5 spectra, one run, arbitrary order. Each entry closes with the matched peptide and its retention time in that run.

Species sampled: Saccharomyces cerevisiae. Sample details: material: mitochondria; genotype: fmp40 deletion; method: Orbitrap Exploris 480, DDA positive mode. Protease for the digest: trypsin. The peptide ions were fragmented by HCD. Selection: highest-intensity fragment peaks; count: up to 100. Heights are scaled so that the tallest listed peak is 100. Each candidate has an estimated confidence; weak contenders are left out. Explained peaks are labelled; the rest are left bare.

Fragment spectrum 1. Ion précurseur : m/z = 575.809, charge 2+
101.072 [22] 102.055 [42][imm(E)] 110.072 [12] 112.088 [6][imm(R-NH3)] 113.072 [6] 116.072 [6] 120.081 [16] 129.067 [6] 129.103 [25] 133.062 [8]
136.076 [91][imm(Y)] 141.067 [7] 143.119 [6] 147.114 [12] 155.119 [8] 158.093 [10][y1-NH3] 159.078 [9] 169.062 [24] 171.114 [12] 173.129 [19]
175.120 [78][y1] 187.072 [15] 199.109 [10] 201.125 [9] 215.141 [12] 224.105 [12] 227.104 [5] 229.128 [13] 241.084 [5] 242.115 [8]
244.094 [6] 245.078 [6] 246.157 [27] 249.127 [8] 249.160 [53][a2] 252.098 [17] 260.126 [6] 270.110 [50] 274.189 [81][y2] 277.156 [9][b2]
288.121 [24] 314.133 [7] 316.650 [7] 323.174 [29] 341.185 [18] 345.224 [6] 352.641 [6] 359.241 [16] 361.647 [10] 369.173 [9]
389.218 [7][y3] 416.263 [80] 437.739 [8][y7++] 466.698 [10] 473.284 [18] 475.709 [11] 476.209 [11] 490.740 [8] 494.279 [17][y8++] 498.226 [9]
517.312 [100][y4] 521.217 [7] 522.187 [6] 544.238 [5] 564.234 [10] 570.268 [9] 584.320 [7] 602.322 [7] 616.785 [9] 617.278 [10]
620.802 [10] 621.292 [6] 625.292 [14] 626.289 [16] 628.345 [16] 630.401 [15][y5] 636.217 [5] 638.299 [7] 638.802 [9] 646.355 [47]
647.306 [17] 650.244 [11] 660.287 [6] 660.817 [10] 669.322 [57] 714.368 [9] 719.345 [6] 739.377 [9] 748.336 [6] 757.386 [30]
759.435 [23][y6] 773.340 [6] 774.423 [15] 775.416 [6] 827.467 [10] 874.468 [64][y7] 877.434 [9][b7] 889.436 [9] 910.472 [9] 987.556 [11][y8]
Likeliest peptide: YLDELKDVR
P(correct): 99%
RT (min): 39.2

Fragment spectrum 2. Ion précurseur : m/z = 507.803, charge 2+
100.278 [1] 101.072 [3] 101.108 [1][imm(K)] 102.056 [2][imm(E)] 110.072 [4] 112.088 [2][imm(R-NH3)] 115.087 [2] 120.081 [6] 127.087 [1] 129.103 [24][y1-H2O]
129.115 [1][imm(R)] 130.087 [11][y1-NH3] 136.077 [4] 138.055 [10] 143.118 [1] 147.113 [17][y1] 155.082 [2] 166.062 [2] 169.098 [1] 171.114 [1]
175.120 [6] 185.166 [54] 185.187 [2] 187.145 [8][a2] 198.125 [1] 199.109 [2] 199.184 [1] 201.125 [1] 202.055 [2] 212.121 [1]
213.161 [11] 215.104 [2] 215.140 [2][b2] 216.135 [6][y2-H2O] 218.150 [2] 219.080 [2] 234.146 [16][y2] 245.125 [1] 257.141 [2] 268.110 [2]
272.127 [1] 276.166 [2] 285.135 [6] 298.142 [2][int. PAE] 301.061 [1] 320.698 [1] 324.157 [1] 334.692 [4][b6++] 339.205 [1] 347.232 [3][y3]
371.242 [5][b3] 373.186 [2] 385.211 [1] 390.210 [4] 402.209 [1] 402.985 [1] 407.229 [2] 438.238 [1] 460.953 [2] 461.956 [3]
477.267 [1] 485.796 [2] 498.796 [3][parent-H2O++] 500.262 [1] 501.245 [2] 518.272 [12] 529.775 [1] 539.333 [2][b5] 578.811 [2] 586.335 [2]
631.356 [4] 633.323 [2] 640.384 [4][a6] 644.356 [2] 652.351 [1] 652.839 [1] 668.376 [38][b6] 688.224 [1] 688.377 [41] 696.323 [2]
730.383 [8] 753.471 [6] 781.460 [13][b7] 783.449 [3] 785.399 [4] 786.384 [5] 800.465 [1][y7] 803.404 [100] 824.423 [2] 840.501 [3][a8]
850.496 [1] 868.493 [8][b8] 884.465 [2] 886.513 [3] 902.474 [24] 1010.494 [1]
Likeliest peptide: TLRPAEISK
P(correct): 99%
RT (min): 17.5

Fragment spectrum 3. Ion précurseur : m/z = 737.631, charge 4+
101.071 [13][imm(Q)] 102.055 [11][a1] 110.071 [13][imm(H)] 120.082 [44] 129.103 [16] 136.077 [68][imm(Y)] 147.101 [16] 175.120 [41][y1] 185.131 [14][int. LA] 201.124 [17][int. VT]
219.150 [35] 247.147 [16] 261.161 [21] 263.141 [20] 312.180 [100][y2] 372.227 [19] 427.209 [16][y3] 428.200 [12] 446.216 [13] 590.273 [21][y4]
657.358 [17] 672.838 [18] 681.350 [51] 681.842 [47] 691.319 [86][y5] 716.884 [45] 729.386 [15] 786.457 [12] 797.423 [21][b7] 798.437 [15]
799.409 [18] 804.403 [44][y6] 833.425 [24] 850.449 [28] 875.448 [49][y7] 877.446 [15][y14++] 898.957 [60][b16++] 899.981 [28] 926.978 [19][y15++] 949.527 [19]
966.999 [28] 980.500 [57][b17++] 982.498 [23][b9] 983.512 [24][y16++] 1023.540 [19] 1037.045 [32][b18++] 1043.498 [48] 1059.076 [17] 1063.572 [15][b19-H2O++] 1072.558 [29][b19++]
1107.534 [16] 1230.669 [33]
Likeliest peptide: ERPVTVN(+0.98)GQIVSRPMMYLALTYDHR
P(correct): 90%
RT (min): 62.7

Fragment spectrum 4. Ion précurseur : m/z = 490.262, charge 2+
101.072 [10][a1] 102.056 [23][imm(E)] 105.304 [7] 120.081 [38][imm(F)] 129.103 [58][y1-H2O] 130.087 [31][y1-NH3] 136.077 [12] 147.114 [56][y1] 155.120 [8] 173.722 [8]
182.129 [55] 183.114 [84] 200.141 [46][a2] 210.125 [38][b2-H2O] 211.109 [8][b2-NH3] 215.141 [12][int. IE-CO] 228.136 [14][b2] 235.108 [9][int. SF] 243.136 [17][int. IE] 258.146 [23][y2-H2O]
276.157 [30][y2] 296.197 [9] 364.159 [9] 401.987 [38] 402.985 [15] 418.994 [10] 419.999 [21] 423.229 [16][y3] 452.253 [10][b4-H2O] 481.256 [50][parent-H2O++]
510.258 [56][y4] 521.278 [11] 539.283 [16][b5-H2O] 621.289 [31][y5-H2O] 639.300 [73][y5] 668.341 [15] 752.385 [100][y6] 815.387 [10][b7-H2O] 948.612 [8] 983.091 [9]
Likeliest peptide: QVIESFEK
P(correct): 99%
RT (min): 84.8

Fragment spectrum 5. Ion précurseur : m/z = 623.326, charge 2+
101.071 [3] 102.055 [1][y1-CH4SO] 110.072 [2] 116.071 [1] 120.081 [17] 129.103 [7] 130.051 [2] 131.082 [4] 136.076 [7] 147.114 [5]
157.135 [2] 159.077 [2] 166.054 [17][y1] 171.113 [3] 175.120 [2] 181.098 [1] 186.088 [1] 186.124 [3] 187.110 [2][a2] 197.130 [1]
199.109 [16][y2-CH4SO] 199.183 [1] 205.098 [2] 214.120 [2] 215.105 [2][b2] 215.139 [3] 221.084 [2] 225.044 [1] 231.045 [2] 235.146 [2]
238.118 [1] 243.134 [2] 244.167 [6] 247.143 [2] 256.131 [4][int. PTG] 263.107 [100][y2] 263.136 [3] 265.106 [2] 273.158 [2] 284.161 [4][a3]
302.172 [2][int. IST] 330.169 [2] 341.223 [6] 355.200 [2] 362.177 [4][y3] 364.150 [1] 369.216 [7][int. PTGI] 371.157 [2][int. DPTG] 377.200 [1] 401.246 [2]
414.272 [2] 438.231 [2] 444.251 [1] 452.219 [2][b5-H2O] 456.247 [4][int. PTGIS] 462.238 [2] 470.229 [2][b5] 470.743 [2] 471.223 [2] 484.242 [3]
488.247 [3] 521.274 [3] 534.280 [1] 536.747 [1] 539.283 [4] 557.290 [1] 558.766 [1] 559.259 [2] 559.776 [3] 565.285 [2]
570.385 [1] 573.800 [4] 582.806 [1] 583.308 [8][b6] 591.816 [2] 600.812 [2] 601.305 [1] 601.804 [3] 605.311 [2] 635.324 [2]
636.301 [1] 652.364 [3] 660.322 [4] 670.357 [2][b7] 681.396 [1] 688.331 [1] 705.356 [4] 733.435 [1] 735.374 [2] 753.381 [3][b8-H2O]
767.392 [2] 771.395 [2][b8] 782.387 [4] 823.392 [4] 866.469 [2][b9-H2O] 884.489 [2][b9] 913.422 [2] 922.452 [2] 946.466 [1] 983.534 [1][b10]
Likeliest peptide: VDPTGISTIVPM(+15.99)
P(correct): 99%
RT (min): 56.7